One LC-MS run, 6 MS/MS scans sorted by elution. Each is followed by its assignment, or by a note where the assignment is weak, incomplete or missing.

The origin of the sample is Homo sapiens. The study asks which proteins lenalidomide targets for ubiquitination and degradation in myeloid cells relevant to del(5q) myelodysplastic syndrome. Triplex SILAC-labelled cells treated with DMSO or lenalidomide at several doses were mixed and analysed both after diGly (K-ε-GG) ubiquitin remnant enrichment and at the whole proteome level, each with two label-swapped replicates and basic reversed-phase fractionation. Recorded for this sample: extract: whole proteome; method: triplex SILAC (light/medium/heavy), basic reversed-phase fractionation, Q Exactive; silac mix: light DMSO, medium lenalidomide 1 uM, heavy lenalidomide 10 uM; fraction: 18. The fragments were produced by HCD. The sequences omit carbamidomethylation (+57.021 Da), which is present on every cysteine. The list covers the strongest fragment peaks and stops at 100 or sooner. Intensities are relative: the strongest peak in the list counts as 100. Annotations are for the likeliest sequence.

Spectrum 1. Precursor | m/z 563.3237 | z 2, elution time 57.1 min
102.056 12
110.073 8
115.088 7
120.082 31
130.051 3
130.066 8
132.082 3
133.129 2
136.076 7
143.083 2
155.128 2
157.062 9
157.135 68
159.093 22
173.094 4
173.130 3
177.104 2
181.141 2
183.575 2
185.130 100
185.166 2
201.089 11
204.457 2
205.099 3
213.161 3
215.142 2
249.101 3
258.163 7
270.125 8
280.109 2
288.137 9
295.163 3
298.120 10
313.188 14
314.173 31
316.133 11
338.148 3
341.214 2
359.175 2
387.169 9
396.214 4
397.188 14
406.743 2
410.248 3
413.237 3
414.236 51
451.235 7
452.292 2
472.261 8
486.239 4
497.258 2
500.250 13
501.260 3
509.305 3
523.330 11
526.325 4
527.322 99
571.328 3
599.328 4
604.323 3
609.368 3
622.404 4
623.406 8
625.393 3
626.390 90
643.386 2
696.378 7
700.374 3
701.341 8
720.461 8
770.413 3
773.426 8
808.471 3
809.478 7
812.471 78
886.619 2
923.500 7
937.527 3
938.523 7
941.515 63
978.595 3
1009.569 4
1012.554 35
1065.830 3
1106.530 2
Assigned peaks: b2 (185.130), y6 (626.390), y7 (812.471), a2 (157.135), y8 (941.515), y9 (1012.554), b3 (314.173), Imm-W (159.093), b4 (500.250), Imm-E (102.056), int(AE) (201.089), y8-H2O (923.500), int(AE-CO) (173.094), y6-NH3 (609.368), y7^2 (406.743)
Assignment: LAEWGPLARI (prob. 80%)

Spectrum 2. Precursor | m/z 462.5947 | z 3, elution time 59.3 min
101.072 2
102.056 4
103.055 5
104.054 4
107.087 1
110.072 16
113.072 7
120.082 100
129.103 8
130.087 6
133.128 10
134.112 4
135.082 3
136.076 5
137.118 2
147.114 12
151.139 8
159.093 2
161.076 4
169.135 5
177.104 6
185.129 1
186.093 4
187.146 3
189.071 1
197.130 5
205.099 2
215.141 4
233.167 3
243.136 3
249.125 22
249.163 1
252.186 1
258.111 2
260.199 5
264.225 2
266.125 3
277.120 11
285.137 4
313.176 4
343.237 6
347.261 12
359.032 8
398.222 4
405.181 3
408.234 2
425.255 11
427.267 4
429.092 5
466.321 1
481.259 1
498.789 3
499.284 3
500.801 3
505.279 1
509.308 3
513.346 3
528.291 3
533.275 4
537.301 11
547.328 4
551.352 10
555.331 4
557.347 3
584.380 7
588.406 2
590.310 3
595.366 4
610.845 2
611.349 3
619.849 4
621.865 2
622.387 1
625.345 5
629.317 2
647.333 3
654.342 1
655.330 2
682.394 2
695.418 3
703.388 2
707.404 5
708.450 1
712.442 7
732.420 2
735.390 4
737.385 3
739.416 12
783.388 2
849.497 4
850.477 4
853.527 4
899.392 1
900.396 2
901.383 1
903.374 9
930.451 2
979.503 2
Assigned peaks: Imm-F (120.082), a2 (249.125), Imm-H (110.072), y1 (147.114), y8^2 (425.255), b2 (277.120), y1-H2O (129.103), y7 (712.442), y6 (584.380), y1-NH3 (130.087), int(PV-CO) (169.135), y2 (260.199), int(PV) (197.130), y10^2 (555.331), int(FH) (285.137), int(LFH) (398.222), y8 (849.497), y11^2 (619.849), int(EL-CO) (215.141), Imm-E (102.056), y5 (513.346), int(HQ) (266.125), y9^2 (498.789), y7-NH3 (695.418), int(EL) (243.136), y11-H2O^2+i (611.349), Imm-Q (101.072), b8 (930.451), y11-H2O^2 (610.845)
Assignment: FELFHQAGPVIK (prob. 99%)
Molecular formula: C67H100N16O16 | Bond coverage: 10 of 11 | Taxon: Homo sapiens

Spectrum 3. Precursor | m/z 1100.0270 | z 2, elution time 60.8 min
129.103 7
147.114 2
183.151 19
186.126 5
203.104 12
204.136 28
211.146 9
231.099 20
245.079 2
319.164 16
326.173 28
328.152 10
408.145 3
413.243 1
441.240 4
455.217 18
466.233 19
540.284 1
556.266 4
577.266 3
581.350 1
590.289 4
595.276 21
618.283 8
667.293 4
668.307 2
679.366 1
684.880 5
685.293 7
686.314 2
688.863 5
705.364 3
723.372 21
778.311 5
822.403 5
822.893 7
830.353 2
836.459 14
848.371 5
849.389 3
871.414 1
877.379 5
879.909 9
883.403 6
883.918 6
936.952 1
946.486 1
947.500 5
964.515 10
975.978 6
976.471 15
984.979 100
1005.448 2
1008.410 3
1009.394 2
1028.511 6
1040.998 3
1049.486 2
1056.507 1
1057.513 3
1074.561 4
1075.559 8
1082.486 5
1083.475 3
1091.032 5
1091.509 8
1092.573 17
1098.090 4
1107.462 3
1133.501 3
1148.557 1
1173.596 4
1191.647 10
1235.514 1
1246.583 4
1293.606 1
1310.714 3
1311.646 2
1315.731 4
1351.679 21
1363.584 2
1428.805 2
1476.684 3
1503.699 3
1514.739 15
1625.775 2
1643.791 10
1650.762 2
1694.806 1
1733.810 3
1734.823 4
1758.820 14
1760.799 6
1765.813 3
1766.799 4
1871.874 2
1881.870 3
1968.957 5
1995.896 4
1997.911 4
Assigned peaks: y16^2 (984.979), int(PID) (326.173), y2 (204.136), y6 (723.372), y5 (595.276), y11 (1351.679), b2 (231.099), int(PI-CO) (183.151), y4 (466.233), int(EPID) (455.217), y9 (1092.573), y3 (319.164), y12 (1514.739), y16-NH3^2 (976.471), y14 (1758.820), y7 (836.459), a2 (203.104), y10 (1191.647), y8 (964.515), b3 (328.152), y13 (1643.791), y14^2 (879.909), int(PI) (211.146), p-NH3^2 (1091.509), y9-NH3 (1075.559), int(PIDEY) (618.283), y1-H2O (129.103), y16-H2O^2 (975.978), y16 (1968.957), y8-NH3 (947.500), p-H2O^2 (1091.032), int(PIDEYC) (778.311), y2-H2O (186.126), b7 (848.371), y13^2 (822.403), b5 (556.266), y9-H2O (1074.561), b4 (441.240), b16 (1995.896), b6-H2O (667.293), b14+i (1734.823), b9 (1107.462), y17-NH3^2 (1040.998), y5-H2O (577.266), b12 (1476.684), y6-H2O (705.364), b14 (1733.810), b8 (1008.410), int(DEY) (408.145), y17^2 (1049.486), y15 (1871.874), y1 (147.114), b11 (1363.584), y13-H2O (1625.775), b7-H2O (830.353), int(DE) (245.079), a4 (413.243), b10 (1235.514)
Assignment: TEPIDEYCVQQLKEFDGK (prob. 99%)
Molecular formula: C96H147N23O34S | Bond coverage: 17 of 17

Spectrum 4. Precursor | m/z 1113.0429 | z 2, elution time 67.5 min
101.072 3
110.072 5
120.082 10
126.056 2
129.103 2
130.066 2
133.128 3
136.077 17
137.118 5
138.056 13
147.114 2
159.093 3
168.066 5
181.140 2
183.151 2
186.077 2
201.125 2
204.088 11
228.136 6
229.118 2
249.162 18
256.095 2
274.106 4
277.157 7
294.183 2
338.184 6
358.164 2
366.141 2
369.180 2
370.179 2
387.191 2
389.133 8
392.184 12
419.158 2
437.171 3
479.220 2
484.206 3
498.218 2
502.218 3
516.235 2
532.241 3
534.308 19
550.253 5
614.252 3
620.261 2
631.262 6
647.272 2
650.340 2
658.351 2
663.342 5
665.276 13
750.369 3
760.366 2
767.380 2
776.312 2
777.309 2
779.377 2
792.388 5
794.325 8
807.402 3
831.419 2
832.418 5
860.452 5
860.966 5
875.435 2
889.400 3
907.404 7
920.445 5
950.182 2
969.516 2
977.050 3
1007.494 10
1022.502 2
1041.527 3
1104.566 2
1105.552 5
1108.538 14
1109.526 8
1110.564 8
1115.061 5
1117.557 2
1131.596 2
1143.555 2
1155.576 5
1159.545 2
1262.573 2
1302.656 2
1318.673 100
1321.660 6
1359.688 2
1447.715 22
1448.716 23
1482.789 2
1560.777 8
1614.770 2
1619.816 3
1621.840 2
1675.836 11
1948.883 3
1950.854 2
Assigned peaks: y11 (1318.673), y12+i (1448.716), y12 (1447.715), y4 (534.308), a2 (249.162), Imm-Y (136.077), y9 (1108.538), b6 (665.276), b3 (392.184), y14 (1675.836), y8 (1007.494), int(DSAD) (389.133), y13 (1560.777), b2 (277.157), b8 (907.404), y2 (338.184), y5 (663.342), y6 (792.388), y7 (920.445), b5 (550.253), int(DSA) (274.106), b8-H2O (889.400), y17 (1948.883), int(QEEP) (484.206), Imm-Q (101.072), b5-H2O (532.241), b10 (1117.557), b6-H2O (647.272), b4 (479.220), int(DLE) (358.164), int(ID) (229.118), int(DSA-H2O) (256.095), b18^2 (1022.502), b7-H2O (760.366), int(IDSA) (387.191), int(ID-CO) (201.125)
Assignment: YIDSADLEPITSQEEPVRY (prob. 99%)
Molecular formula: C98H149N23O36 | Bond coverage: 15 of 18 | Taxon: Homo sapiens

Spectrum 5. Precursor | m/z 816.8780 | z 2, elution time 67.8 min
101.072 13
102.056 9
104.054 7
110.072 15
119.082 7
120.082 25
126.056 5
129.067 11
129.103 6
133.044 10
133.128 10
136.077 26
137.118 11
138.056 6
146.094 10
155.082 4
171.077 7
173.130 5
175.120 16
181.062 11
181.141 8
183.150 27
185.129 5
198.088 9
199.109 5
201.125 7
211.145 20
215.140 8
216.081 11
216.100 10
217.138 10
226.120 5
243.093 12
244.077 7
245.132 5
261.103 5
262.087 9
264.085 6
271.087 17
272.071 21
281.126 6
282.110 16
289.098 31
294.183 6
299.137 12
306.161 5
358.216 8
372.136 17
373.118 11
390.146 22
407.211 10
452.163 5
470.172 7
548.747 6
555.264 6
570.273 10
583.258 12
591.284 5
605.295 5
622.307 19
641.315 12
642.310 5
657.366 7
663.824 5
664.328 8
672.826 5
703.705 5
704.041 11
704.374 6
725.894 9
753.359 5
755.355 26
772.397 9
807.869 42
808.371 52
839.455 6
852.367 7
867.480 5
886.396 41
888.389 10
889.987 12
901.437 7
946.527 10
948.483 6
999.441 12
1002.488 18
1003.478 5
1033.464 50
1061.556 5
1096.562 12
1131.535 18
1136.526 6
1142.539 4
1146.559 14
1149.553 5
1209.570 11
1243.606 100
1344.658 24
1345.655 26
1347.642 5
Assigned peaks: y10 (1243.606), p-H2O^2+i (808.371), y8 (1033.464), p-H2O^2 (807.869), y7 (886.396), b2 (289.098), int(PL-CO) (183.150), y6 (755.355), Imm-Y (136.077), y11+i (1345.655), Imm-F (120.082), y11 (1344.658), b3 (390.146), b2-NH3 (272.071), int(PL) (211.145), y10^2 (622.307), b3-H2O (372.136), b2-H2O (271.087), y1 (175.120), y9 (1146.559), a1 (101.072), b5-NH3 (583.258), y5 (641.315), b3-NH3 (373.118), y4 (570.273), y3 (407.211), Imm-C(cam) (133.044), int(CT) (262.087), y11-H2O^2+i (664.328), int(PLF) (358.216), b4-NH3 (470.172), int(CT-H2O) (244.077), Imm-M (104.054), y11-H2O^2 (663.824), int(TP) (199.109), a2 (261.103), y11^2 (672.826), y2 (306.161)
Assignment: QCTPLFMNAYTMR (prob. 99%)
Molecular formula: C70H109N19O20S3 | Bond coverage: 11 of 12 | Taxon: Homo sapiens

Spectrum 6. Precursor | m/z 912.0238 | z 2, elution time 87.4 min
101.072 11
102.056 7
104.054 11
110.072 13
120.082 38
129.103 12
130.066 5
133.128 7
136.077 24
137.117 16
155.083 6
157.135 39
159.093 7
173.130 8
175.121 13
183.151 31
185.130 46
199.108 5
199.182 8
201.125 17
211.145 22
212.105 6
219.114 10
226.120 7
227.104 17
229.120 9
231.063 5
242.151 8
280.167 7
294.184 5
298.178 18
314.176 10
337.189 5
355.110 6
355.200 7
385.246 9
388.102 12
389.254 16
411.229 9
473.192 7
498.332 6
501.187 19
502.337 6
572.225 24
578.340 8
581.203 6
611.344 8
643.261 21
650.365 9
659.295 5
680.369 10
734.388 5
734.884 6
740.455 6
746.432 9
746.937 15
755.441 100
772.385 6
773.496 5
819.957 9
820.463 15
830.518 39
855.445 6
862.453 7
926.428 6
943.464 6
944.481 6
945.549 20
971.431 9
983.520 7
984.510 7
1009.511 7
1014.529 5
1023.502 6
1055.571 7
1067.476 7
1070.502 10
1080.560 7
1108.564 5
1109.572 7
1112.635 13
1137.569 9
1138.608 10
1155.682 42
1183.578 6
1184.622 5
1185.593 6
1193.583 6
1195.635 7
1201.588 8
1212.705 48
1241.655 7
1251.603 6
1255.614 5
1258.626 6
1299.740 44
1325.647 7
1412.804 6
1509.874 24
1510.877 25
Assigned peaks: y15^2 (755.441), y12 (1212.705), b2 (185.130), y13 (1299.740), y11 (1155.682), a2 (157.135), y8 (830.518), y15+i (1510.877), y15 (1509.874), y9 (945.549), int(PLS) (298.178), y3 (389.254), y15-NH3^2 (746.937), y16^2+i (820.463), y1 (175.121), b3 (314.176), b4 (411.229), y13^2 (650.365), y16^2 (819.957), int(GTLL) (385.246), y15-H2O^2 (746.432), y11^2 (578.340), b6 (611.344), Imm-E (102.056), int(PLSG) (355.200), int(PLS-H2O) (280.167), y4 (502.337), y7 (773.496)
Assignment: AIEPLSGPLDGGTLLTIR (prob. 99%)
Molecular formula: C81H139N21O26 | Bond coverage: 12 of 17 | Taxon: Homo sapiens